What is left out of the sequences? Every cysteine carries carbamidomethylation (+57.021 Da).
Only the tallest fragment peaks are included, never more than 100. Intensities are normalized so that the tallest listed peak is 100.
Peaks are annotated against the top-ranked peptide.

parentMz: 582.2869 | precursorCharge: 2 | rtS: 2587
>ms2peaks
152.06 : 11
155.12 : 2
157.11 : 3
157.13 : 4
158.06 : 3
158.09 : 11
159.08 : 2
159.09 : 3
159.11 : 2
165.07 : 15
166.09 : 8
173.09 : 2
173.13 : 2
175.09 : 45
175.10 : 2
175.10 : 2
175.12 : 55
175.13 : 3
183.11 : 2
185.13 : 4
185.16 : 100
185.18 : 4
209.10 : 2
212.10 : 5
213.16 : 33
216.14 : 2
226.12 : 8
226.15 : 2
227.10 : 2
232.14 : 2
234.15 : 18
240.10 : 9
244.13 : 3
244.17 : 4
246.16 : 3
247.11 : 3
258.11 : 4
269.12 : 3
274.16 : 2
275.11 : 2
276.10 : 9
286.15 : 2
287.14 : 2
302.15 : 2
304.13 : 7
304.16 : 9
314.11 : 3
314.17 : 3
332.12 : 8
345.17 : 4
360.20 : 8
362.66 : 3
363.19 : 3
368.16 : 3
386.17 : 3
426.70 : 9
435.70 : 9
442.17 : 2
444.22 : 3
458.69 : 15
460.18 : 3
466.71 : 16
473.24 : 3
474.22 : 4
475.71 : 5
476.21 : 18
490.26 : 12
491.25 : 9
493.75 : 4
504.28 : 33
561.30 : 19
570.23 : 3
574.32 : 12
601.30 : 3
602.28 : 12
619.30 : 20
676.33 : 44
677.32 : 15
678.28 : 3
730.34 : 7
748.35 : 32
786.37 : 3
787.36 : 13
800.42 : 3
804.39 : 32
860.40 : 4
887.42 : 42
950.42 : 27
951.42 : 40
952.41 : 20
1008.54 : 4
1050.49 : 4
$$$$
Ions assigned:
175.12: y1 +R
304.16: y2 +E
504.28: y4 +SL
619.30: y5 +D
676.33: y6 +G
804.39: y7 +Q
951.42: y8 +M(+15.99)
476.21: y8^2+
1050.49: y9 +V
213.16: b2 +LV
360.20: b3 +M(+15.99)
157.11: y1-H2O
158.09: y1-NH3
286.15: y2-H2O
287.14: y2-NH3
601.30: y5-H2O
602.28: y5-NH3
786.37: y7-H2O
787.36: y7-NH3
887.42: y8-CH4SO
444.22: y8-CH4SO^2+
185.16: a2
247.11: internal-VM(+15.99)
276.10: internal-M(+15.99)Q
Proposed sequence: LVM(+15.99)QGDSLER
How sure: secure
Mods: oxidation on M3; Formula: C47H82N14O18S; Monoisotopic mass: 1162.5652 Da; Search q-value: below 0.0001; Source protein: Bifunctional protein GlmU (glmU, Q5LPQ1); Residues: 142-151; Organism: Ruegeria pomeroyi; Stretches of unproven order: S7-L8

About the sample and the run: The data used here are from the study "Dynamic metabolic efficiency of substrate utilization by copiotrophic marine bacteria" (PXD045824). Species listed for the study: Alteromonas macleodii and Ruegeria pomeroyi DSS-3. Sample details: strain: DSS-3; material: cells; medium: glucose + acetate. Digestion enzyme: trypsin. The spectra were recorded on Orbitrap Fusion.